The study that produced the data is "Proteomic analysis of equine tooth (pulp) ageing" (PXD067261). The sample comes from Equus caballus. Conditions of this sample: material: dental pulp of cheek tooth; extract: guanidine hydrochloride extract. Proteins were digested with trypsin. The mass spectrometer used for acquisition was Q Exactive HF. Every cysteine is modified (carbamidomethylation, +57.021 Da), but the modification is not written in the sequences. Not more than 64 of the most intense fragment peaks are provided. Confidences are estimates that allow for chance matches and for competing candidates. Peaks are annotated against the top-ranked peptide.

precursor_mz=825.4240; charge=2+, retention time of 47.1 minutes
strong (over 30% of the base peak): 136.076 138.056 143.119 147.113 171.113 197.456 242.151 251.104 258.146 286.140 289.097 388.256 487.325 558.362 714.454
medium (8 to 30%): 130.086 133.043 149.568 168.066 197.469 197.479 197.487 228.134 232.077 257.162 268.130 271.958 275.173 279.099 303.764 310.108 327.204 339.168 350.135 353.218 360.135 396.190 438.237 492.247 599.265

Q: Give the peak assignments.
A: 147.11 y_1 +K, 275.17 y_2 +Q, 388.26 y_3 +L, 487.33 y_4 +V, 558.36 y_5 +A, 714.45 y_7 +GV, 171.11 b_2 +GL, 286.14 b_3 +D, 130.09 y_1-NH3, 257.16 y_2-H2O, 268.13 b_3-H2O, 143.12 a_2, 258.15 a_3, 228.13 int. GVA, 232.08 int. AC, 242.15 int. LQ, 251.10 int. DY-CO, 279.10 int. DY, 289.10 int. CQ, 327.20 int. GVAV, 350.14 int. DYA, 360.14 int. ACQ, 133.04 Imm-C(cam), 136.08 Imm-Y

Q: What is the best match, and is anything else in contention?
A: GLDYACQQGVAVLQK [99%]

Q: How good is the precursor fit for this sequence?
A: The expected m/z is 825.4194, making the error +5.5 ppm.

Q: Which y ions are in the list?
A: y1, y2, y3, y4, y5 and y7.

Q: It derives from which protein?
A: Bactericidal permeability-increasing protein (BPI, A0A3Q2KYS2), residues 40 to 54.

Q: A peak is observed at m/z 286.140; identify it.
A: The peak at m/z 286.140 is the ion b_3, which here means the first 3 residues (GLD), charge 1+.